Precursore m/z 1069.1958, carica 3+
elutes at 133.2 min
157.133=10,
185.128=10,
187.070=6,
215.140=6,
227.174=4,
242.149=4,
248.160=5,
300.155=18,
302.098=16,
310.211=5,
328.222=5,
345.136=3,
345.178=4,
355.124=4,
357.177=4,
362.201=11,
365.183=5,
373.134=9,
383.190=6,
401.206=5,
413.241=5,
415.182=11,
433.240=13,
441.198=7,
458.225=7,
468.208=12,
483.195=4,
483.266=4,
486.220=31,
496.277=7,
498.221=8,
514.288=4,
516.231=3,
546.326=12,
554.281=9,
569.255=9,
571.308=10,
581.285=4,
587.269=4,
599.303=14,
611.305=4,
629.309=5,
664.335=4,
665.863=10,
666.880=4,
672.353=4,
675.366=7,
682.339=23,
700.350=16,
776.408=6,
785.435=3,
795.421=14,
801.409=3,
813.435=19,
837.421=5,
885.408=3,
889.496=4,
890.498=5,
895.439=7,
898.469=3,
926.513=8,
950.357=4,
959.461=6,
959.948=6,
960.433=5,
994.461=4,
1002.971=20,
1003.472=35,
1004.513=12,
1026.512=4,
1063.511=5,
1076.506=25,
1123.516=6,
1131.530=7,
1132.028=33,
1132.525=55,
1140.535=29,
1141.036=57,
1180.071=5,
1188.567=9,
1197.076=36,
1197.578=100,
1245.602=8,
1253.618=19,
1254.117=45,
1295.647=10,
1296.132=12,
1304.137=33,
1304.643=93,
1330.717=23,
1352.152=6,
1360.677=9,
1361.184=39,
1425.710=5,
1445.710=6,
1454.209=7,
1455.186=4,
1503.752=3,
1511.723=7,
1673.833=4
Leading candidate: LADGEITLIQFSEDNNDPTKDLTELANTK
Reliability: 99%
PTMs: none | Chemical formula: C137H221N35O53 | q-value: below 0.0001 | Source protein: Uncharacterized protein (CLOSTASPAR_02729, C0D0E3) | Residues: 48-76 | Protein's organism: [Clostridium] asparagiforme | Order not fixed by the main ion series: L1-A2, E13-D14, N15-D17, P18-D21, T28-K29
Explained peaks:
248.16 y2
362.20 y3
433.24 y4
546.33 y5
675.37 y6
776.41 y7
889.50 y8
1330.72 y12
665.86 y12++
1673.83 y15
837.42 y15++
959.46 y17++
1002.97 y18++
1076.51 y19++
1140.54 y20++
1197.08 y21++
1253.62 y22++
1304.14 y23++
1360.68 y24++
185.13 b2
300.16 b3
357.18 b4
486.22 b5
599.30 b6
700.35 b7
813.44 b8
926.51 b9
345.18 y3-NH3
994.46 y18-NH3++
1131.53 y20-H2O++
1132.03 y20-NH3++
1188.57 y21-NH3++
468.21 b5-H2O
682.34 b7-H2O
795.42 b8-H2O
157.13 a2
458.23 a5
571.31 a6
672.35 a7
785.44 a8
1063.51 p-NH3+++
187.07 AD internal
215.14 IT internal
227.17 LI internal
242.15 IQ internal
302.10 DGE internal
310.21 ITL-H2O internal
328.22 ITL internal
373.13 ADGE internal
401.21 GEIT internal
415.18 DGEI internal
1003.47 y18++ 13C
1132.53 y20-NH3++ 13C
1141.04 y20++ 13C
1197.58 y21++ 13C
1254.12 y22++ 13C
1304.64 y23++ 13C

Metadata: Proteins were proteolysed with trypsin. What were the spectra measured on? Orbitrap Fusion.